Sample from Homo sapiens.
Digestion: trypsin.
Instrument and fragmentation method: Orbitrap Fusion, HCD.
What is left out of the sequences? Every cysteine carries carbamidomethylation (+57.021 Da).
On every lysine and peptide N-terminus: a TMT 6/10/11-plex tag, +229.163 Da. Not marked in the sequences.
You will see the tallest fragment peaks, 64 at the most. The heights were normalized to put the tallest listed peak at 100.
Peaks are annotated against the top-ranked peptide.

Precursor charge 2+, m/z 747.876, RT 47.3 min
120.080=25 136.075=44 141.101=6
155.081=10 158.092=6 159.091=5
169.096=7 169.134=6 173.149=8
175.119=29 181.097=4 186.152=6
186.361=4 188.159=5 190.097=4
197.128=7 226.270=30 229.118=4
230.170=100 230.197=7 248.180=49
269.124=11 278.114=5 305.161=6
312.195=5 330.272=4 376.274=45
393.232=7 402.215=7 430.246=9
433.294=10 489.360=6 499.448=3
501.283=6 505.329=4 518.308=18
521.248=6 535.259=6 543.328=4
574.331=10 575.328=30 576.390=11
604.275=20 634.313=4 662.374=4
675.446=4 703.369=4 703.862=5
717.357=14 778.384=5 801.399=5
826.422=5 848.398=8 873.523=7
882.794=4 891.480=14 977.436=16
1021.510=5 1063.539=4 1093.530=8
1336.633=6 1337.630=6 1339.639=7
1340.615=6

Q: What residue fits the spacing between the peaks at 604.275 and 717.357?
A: Subtraction gives 113.082, which matches the residue mass of leucine or isoleucine (L/I) (113.084).

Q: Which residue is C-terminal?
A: The residue is arginine (R).

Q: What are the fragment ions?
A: 175.119: y1+ | 518.308: y4+ | 778.384: y6+ | 891.480: y7+ | 1093.530: y9+ | 402.215: b2+ | 604.275: b4+ | 717.357: b5+ | 848.398: b6+ | 977.436: b7+ | 158.092: y1-NH3+ | 305.161: y2-NH3+ | 501.283: y4-NH3+ | 120.080: imm(F) | 230.170: whole tag

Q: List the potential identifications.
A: GDSDLMEPVFR, 99%

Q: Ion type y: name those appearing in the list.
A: y1, y4, y6, y7 and y9.

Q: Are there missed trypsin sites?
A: No missed sites.